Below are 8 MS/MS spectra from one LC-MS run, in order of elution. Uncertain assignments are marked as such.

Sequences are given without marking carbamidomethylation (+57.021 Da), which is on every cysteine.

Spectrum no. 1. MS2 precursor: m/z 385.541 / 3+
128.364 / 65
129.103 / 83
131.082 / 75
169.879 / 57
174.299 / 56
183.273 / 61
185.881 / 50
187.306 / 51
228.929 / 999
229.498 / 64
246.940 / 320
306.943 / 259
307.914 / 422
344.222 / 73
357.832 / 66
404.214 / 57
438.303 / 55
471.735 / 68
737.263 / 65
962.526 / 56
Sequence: no confident match
Observed mass: 1153.601 Da

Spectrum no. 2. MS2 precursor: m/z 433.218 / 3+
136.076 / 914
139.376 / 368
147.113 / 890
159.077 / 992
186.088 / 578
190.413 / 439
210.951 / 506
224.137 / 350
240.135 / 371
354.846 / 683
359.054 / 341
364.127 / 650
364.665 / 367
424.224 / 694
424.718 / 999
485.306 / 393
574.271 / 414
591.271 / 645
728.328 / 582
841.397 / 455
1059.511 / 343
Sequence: SAANILHEDEAK
Estimated probability: 0.90
Chemical formula: C54H88N16O21
Calculated mass: 1296.6310 Da
Matched intensity: 33%
Cleavages seen: 5 of 11
Observed mass: 1296.632 Da
Ions assigned:
136.076 / 914 [?]
139.376 / 368 [?]
147.113 / 890 [y(1)]
159.077 / 992 [b(2)]
186.088 / 578 [?]
190.413 / 439 [?]
210.951 / 506 [?]
224.137 / 350 [?]
240.135 / 371 [?]
354.846 / 683 [?]
359.054 / 341 [?]
364.127 / 650 [?]
364.665 / 367 [y(6)^2]
424.224 / 694 [?]
424.718 / 999 [?]
485.306 / 393 [?]
574.271 / 414 [?]
591.271 / 645 [y(5)]
728.328 / 582 [y(6)]
841.397 / 455 [y(7)]
1059.511 / 343 [?]

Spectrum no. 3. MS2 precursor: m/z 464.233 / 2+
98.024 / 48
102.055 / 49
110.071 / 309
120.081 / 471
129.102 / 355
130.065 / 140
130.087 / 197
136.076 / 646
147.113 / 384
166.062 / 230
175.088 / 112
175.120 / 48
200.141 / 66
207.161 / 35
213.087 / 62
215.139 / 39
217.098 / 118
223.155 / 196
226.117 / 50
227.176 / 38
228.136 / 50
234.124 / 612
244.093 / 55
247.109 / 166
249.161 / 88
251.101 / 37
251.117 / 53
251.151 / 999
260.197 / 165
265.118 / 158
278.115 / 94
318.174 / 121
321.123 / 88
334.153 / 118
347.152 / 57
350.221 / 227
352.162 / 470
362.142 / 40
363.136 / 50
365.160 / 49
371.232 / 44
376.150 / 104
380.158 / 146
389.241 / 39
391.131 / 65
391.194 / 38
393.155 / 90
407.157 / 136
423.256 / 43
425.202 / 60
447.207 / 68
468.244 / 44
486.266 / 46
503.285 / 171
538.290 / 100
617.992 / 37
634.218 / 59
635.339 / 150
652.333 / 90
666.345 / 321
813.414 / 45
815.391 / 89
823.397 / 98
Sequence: NFYNEIK
Estimated probability: 0.98
Chemical formula: C43H62N10O13
Calculated mass: 926.4498 Da
Matched intensity: 39%
Cleavages seen: 6 of 6
Observed mass: 926.451 Da
Ions assigned:
98.024 / 48 [?]
102.055 / 49 [E immonium]
110.071 / 309 [?]
120.081 / 471 [F immonium]
129.102 / 355 [y(1)-H2O]
130.065 / 140 [?]
130.087 / 197 [y(1)-NH3]
136.076 / 646 [Y immonium]
147.113 / 384 [y(1)]
166.062 / 230 [?]
175.088 / 112 [?]
175.120 / 48 [?]
200.141 / 66 [?]
207.161 / 35 [?]
213.087 / 62 [?]
215.139 / 39 [?]
217.098 / 118 [?]
223.155 / 196 [?]
226.117 / 50 [?]
227.176 / 38 [?]
228.136 / 50 [?]
234.124 / 612 [a(2)]
244.093 / 55 [?]
247.109 / 166 [?]
249.161 / 88 [?]
251.101 / 37 [?]
251.117 / 53 [?]
251.151 / 999 [?]
260.197 / 165 [y(2)]
265.118 / 158 [?]
278.115 / 94 [?]
318.174 / 121 [?]
321.123 / 88 [?]
334.153 / 118 [?]
347.152 / 57 [?]
350.221 / 227 [?]
352.162 / 470 [?]
362.142 / 40 [?]
363.136 / 50 [?]
365.160 / 49 [?]
371.232 / 44 [y(3)-H2O]
376.150 / 104 [?]
380.158 / 146 [?]
389.241 / 39 [y(3)]
391.131 / 65 [?]
391.194 / 38 [?]
393.155 / 90 [?]
407.157 / 136 [int. YNE]
423.256 / 43 [?]
425.202 / 60 [?]
447.207 / 68 [?]
468.244 / 44 [?]
486.266 / 46 [?]
503.285 / 171 [y(4)]
538.290 / 100 [?]
617.992 / 37 [?]
634.218 / 59 [?]
635.339 / 150 [?]
652.333 / 90 [?]
666.345 / 321 [y(5)]
813.414 / 45 [y(6)]
815.391 / 89 [?]
823.397 / 98 [?]

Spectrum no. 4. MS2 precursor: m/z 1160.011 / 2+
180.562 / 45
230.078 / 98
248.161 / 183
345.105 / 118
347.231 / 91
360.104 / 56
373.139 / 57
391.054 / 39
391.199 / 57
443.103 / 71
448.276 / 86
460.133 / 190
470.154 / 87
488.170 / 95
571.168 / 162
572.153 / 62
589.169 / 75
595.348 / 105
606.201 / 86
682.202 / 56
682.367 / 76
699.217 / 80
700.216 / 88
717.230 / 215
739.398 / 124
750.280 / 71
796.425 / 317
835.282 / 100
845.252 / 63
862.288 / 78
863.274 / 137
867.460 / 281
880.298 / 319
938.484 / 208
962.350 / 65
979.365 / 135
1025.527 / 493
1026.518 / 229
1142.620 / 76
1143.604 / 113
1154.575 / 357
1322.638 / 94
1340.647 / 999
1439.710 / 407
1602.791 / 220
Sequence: not identified
Observed mass: 2318.007 Da

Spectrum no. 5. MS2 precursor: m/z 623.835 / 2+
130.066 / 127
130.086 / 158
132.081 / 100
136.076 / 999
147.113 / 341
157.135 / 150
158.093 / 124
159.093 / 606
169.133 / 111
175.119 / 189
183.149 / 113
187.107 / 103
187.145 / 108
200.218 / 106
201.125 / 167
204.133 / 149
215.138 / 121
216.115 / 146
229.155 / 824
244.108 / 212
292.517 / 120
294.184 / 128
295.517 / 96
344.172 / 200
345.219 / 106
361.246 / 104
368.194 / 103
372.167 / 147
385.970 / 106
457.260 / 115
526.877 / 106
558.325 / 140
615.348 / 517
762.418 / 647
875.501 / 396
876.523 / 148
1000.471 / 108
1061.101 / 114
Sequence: GAGWLFGPNVTK
Estimated probability: 0.90
Chemical formula: C59H87N15O15
Calculated mass: 1245.6506 Da
Matched intensity: 40%
Cleavages seen: 5 of 11
Observed mass: 1245.655 Da
Ions assigned:
130.066 / 127 [?]
130.086 / 158 [y(1)-NH3]
132.081 / 100 [?]
136.076 / 999 [?]
147.113 / 341 [y(1)]
157.135 / 150 [?]
158.093 / 124 [a(3)]
159.093 / 606 [W immonium]
169.133 / 111 [?]
175.119 / 189 [?]
183.149 / 113 [?]
187.107 / 103 [?]
187.145 / 108 [?]
200.218 / 106 [?]
201.125 / 167 [?]
204.133 / 149 [?]
215.138 / 121 [?]
216.115 / 146 [?]
229.155 / 824 [?]
244.108 / 212 [?]
292.517 / 120 [?]
294.184 / 128 [?]
295.517 / 96 [?]
344.172 / 200 [a(4)]
345.219 / 106 [?]
361.246 / 104 [?]
368.194 / 103 [int. GPNV]
372.167 / 147 [b(4)]
385.970 / 106 [?]
457.260 / 115 [?]
526.877 / 106 [?]
558.325 / 140 [y(5)]
615.348 / 517 [y(6)]
762.418 / 647 [y(7)]
875.501 / 396 [y(8)]
876.523 / 148 [?]
1000.471 / 108 [?]
1061.101 / 114 [?]

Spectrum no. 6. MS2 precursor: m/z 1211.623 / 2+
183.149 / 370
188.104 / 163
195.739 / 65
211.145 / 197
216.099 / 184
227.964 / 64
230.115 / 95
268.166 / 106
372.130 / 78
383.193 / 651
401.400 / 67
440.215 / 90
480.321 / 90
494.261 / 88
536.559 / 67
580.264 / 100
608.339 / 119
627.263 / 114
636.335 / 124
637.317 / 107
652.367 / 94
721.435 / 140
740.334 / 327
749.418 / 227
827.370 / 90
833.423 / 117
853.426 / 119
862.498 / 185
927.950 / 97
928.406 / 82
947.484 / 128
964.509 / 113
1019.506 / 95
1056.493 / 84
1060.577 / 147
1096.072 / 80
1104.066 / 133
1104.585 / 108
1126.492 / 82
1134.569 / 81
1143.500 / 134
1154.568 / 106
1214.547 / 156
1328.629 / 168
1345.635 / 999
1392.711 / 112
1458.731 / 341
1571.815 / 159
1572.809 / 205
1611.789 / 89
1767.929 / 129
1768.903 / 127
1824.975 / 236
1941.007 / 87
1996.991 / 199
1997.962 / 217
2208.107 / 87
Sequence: none found
Observed mass: 2421.231 Da

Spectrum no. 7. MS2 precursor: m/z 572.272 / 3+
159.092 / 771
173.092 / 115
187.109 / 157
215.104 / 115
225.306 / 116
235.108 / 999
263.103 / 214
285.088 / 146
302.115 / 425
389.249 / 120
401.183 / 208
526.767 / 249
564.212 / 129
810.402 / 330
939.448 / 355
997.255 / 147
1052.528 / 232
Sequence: unknown
Observed mass: 1713.794 Da

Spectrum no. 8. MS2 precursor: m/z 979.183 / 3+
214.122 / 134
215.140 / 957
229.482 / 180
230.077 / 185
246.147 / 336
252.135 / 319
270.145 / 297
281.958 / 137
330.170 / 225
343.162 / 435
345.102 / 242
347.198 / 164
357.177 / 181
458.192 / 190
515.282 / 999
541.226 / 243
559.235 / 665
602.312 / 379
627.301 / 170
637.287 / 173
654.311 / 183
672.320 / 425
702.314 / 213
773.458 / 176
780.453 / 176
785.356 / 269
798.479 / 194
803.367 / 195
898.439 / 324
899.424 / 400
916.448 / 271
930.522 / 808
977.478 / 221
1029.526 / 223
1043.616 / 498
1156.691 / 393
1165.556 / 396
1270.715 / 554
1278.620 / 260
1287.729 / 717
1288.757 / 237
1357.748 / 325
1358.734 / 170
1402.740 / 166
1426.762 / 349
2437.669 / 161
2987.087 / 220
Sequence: none found
Observed mass: 2934.527 Da

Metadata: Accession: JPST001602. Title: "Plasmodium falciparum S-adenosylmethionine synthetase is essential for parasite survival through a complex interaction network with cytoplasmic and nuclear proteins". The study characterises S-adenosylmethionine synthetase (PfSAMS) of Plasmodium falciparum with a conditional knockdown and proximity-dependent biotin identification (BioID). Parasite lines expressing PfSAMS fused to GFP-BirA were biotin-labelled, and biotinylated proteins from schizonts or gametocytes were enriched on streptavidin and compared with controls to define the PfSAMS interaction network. Recorded for this sample: organism: Plasmodium falciparum; strain: NF54; extract: streptavidin pull-down of biotinylated proteins; method: nanoLC-MS/MS Orbitrap Exploris 480 DDA positive mode. Proteolysis was carried out with trypsin. The technique used to fragment the peptides was HCD.